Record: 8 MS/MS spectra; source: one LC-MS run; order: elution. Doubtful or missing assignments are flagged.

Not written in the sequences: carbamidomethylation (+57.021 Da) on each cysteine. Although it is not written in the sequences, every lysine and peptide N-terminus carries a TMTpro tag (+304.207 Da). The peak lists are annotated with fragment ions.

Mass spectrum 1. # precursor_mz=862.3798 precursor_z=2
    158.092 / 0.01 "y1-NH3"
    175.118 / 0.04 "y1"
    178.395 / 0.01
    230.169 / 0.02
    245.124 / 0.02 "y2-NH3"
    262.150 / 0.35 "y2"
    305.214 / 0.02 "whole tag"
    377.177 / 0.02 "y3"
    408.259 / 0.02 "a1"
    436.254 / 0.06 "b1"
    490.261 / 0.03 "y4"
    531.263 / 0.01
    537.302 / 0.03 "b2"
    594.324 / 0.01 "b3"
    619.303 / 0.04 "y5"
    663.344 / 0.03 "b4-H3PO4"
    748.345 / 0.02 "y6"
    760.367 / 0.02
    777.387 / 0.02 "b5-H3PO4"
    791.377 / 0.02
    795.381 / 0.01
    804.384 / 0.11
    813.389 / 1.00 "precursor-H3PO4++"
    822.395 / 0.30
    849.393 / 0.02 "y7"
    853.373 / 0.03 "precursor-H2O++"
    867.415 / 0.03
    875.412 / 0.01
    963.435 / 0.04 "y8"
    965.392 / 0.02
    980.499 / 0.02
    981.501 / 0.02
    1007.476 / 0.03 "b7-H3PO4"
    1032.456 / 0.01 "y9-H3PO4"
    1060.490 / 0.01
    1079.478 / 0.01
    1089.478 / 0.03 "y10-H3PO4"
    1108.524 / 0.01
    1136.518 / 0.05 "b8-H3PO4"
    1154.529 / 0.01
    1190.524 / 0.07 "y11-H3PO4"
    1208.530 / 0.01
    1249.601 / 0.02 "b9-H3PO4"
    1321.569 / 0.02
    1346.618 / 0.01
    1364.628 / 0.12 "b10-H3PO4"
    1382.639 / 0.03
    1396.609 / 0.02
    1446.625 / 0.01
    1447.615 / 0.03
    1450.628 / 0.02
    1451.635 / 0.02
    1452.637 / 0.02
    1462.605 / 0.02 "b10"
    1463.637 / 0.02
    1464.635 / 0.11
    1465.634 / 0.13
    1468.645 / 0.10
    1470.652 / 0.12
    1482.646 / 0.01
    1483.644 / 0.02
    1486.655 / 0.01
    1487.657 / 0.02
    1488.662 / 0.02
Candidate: MTGS(ph)NTEEIDSR
Probability correct: 0.99
Close rivals: none
Modified residues: phosphorylation on S4 | Mass error: -0.3 ppm | Share of listed intensity explained: 60% | From protein: Oxidation resistance protein 1 (OXR1, Q8N573)

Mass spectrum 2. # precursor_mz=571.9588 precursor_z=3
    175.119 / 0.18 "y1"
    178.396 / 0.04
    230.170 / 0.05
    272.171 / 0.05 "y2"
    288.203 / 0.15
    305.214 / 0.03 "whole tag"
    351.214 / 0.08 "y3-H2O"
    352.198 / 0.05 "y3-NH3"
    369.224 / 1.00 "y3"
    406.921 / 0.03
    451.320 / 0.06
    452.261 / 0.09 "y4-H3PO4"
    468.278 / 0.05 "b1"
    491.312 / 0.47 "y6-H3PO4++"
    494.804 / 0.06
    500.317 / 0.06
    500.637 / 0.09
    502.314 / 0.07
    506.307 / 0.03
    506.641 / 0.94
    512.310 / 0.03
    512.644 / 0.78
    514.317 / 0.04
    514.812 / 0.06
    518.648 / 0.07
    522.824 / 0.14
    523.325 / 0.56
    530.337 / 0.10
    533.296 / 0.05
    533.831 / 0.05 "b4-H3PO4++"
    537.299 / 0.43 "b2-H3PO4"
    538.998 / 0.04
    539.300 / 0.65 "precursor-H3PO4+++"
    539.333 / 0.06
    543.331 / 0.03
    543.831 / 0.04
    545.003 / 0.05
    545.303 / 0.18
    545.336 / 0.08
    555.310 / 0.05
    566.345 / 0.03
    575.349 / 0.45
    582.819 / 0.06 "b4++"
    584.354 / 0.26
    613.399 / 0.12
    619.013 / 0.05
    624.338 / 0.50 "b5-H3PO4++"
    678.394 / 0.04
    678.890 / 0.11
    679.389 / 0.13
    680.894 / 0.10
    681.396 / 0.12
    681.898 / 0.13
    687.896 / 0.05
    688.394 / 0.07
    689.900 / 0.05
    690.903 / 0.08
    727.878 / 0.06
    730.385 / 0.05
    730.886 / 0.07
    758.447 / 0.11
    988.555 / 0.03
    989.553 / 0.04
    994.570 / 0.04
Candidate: YS(ph)PKT(ph)PPR
Probability correct: 0.99
Close rivals: none
Modified residues: phosphorylation on S2 and phosphorylation on T5 | Mass error: -0.2 ppm | Share of listed intensity explained: 38%

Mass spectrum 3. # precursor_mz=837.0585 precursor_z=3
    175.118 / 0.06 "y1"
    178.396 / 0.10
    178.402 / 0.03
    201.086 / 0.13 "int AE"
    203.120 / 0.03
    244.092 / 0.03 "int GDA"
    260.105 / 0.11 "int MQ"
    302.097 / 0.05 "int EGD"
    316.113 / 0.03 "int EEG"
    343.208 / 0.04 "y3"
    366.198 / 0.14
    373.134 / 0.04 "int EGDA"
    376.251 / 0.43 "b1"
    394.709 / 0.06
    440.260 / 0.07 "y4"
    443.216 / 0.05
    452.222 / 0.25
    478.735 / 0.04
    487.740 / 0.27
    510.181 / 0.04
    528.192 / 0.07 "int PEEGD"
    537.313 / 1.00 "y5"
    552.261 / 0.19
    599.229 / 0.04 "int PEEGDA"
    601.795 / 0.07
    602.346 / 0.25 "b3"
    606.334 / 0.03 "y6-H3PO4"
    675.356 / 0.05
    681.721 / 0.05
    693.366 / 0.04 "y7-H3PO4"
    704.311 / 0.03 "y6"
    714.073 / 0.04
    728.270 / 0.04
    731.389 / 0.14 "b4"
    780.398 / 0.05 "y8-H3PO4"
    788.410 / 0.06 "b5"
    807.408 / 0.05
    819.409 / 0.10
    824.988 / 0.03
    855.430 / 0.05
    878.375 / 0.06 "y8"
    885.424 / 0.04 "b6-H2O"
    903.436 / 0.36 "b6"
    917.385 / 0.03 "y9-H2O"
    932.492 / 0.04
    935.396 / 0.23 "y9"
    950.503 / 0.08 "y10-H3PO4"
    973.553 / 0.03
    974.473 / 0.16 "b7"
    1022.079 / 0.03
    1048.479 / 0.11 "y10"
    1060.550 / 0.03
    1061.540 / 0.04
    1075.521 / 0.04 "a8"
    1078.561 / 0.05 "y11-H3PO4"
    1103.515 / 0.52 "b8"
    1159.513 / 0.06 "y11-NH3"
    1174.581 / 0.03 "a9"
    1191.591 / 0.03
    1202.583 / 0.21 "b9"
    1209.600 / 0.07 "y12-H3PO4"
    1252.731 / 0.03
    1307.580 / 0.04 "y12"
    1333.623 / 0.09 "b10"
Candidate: APEEGDAEVMQLGSSS(ph)PPPAR
Probability correct: 0.98
Close rivals: none
Modified residues: phosphorylation on S16 | Mass error: +0.3 ppm | Share of listed intensity explained: 72% | From protein: PWWP domain-containing protein 2B (PWWP2B, Q6NUJ5)

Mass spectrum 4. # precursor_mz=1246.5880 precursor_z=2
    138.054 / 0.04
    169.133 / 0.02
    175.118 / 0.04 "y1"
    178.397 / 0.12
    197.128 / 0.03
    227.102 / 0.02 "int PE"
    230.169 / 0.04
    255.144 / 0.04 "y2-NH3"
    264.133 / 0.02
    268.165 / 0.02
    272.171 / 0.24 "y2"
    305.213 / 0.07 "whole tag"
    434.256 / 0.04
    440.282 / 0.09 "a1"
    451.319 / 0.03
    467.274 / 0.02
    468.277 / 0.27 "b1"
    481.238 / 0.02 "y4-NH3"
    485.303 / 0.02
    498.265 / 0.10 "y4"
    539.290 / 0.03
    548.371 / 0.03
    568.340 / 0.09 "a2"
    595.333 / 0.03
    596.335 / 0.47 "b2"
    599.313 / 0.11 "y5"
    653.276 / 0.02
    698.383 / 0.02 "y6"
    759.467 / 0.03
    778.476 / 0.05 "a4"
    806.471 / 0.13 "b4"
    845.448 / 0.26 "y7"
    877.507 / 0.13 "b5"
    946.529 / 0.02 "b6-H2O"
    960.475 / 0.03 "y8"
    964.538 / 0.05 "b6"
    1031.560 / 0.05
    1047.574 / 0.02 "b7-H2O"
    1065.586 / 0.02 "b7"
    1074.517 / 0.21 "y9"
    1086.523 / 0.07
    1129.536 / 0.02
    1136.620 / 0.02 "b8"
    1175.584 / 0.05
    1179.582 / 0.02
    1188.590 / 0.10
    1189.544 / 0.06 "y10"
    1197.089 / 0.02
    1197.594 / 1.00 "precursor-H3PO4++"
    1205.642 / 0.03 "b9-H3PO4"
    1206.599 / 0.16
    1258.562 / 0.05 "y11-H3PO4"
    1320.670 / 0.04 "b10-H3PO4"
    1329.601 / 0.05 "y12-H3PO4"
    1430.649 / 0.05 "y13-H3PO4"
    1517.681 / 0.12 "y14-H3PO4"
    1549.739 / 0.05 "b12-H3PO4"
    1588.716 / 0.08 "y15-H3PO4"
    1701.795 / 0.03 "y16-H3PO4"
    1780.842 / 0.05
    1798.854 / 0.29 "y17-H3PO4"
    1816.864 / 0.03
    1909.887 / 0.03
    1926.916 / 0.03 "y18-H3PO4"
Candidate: YQPLASTAS(ph)DNDFVTPEPR
Probability correct: 0.99
Close rivals: none
Modified residues: phosphorylation on S9 | Mass error: +0.9 ppm | Share of listed intensity explained: 79% | From protein: Condensin complex subunit 1 (NCAPD2, Q15021)

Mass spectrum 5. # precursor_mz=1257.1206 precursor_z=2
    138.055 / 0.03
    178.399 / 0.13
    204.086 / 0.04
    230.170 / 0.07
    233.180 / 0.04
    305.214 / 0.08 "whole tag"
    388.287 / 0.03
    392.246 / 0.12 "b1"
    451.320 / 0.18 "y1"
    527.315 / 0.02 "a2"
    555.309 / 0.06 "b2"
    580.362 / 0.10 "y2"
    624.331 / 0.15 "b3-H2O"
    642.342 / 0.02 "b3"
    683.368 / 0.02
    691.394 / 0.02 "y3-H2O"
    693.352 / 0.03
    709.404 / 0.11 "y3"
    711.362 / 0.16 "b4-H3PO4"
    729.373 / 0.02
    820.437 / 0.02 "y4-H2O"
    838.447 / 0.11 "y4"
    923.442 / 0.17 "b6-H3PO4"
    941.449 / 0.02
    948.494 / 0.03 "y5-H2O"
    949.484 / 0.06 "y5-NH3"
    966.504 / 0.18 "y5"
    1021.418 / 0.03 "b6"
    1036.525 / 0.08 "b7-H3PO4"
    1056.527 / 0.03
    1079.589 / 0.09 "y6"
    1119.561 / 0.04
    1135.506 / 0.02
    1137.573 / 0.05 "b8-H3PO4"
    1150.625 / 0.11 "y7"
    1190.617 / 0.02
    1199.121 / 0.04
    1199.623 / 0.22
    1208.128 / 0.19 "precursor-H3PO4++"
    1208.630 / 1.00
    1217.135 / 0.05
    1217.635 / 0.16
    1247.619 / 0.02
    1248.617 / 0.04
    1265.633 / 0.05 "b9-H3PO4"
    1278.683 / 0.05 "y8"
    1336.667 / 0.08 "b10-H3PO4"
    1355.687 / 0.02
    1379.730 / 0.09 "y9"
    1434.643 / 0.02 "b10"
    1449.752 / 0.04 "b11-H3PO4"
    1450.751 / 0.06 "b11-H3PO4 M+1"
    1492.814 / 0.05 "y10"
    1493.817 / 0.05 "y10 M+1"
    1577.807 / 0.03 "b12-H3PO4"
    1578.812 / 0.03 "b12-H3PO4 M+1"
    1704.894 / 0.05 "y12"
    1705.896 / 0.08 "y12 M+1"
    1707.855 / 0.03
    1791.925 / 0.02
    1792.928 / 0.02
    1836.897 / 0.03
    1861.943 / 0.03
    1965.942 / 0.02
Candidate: SYSS(ph)PDITQAIQEEEK
Probability correct: 0.85
Close rivals: SYS(ph)SPDITQAIQEEEK, probability 0.15
Modified residues: phosphorylation on S4 | Mass error: +1.4 ppm | Share of listed intensity explained: 56% | From protein: Ubiquitin carboxyl-terminal hydrolase 8 (USP8, P40818)

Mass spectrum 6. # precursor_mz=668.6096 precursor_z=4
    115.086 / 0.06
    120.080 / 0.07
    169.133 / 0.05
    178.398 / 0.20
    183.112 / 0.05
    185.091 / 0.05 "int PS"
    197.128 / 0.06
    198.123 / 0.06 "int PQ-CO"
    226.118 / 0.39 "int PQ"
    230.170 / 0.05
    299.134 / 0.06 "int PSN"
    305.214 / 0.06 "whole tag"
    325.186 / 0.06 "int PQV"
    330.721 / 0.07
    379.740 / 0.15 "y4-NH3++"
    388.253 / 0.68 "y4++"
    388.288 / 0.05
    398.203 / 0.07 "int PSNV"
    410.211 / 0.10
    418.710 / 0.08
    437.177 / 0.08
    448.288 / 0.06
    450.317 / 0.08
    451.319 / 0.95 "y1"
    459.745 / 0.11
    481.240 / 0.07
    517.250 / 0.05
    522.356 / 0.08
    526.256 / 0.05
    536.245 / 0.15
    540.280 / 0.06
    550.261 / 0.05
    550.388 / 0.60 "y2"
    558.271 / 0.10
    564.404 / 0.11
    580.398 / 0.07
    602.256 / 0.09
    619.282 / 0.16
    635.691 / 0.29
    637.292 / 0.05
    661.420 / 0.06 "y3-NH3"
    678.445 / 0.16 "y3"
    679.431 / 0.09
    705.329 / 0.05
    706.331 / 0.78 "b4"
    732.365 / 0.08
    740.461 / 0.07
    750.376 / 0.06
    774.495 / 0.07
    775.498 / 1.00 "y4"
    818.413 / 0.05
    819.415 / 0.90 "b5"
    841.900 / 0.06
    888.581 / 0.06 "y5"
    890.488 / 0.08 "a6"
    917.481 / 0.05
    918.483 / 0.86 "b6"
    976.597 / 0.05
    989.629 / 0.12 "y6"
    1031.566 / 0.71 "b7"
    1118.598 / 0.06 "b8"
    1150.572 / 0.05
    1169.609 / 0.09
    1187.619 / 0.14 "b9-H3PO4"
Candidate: DNGDLVLSS(ph)PSNVTLPQVK
Probability correct: 0.80
Close rivals: DNGDLVLSSPS(ph)NVTLPQVK, probability 0.15
From protein: Glucocorticoid receptor (NR3C1, P04150)

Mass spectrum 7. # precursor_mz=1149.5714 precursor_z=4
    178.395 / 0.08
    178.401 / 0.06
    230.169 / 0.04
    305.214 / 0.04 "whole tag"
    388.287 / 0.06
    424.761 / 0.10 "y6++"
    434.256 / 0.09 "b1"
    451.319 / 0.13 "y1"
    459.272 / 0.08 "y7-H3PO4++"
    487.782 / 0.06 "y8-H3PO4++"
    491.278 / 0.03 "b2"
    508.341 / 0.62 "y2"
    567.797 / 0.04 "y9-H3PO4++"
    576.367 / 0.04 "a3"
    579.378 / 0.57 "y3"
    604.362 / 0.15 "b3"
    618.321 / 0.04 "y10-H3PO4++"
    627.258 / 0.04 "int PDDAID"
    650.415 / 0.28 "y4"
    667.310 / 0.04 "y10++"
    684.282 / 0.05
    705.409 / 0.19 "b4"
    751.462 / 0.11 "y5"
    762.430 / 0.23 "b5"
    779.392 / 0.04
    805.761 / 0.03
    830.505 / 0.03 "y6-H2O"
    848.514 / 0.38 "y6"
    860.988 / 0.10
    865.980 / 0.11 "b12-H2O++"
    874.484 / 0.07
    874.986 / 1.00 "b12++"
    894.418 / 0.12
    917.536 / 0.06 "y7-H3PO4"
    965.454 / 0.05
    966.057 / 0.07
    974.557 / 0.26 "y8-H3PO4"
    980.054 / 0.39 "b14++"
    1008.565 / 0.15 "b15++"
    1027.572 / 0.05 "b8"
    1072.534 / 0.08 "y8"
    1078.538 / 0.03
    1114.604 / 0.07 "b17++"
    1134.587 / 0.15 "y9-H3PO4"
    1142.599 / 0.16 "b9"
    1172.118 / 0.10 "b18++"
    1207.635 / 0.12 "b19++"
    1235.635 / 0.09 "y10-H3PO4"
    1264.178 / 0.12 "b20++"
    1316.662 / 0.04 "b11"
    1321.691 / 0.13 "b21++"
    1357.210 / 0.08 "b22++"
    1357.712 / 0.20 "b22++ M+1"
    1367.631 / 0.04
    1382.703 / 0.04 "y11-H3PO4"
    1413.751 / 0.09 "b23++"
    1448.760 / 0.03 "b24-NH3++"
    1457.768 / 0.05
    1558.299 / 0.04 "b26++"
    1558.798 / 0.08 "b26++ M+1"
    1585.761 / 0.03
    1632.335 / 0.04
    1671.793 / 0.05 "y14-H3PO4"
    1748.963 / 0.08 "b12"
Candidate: EGITGPPADSSKPIGPDDAIDALSSDFTCGS(ph)PTAAGK
Probability correct: 0.99
Close rivals: none
Modified residues: phosphorylation on S31 | Mass error: -0.9 ppm | Share of listed intensity explained: 88% | From protein: Calpastatin (CAST, P20810)

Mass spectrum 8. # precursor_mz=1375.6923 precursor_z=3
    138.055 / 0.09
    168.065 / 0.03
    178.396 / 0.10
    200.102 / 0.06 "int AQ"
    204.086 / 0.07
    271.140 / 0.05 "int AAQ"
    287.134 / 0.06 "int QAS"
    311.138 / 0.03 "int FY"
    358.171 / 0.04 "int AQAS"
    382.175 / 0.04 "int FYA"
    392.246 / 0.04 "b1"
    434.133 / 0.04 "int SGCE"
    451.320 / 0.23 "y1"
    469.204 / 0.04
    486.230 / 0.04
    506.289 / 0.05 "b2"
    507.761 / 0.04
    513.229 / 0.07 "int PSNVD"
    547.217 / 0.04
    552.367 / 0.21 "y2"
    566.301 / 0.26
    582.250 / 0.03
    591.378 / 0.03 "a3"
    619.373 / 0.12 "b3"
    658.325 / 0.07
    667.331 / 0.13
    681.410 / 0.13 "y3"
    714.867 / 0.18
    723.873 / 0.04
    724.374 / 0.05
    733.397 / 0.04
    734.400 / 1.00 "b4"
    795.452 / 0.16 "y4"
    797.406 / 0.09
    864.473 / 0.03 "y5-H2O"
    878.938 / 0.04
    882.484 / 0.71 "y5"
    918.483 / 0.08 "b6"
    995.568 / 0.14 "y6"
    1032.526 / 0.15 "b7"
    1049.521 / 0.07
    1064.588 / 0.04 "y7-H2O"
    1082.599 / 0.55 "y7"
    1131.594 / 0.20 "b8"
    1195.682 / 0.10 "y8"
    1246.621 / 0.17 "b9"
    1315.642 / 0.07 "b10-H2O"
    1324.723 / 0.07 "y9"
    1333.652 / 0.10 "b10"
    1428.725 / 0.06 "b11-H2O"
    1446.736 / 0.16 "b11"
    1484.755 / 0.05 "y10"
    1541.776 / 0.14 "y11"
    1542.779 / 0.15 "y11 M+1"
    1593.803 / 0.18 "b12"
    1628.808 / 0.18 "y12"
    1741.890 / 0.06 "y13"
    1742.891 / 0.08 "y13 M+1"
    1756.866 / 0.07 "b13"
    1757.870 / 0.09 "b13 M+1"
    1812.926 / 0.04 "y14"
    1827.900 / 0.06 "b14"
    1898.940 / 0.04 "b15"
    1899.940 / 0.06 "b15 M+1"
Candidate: SNLDPSNVDSLFYAAQASQALSGCEISISNETK
Probability correct: 0.99
Close rivals: none
Modified residues: only the fixed ones | Mass error: +1.1 ppm | Share of listed intensity explained: 81% | From protein: Dolichyl-diphosphooligosaccharide--protein glycosyltransferase subunit 2 (RPN2, P04844)

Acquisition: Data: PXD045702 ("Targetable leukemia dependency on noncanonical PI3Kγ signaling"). The biological material was derived from Homo sapiens. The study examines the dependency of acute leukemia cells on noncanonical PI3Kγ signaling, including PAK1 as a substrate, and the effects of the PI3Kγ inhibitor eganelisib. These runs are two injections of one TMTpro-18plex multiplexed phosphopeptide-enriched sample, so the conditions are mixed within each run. The sample: extract: phosphopeptide enrichment (Fe-NTA). Proteins were proteolysed with trypsin. Fragmentation by HCD; spectra measured on Orbitrap Fusion Lumos.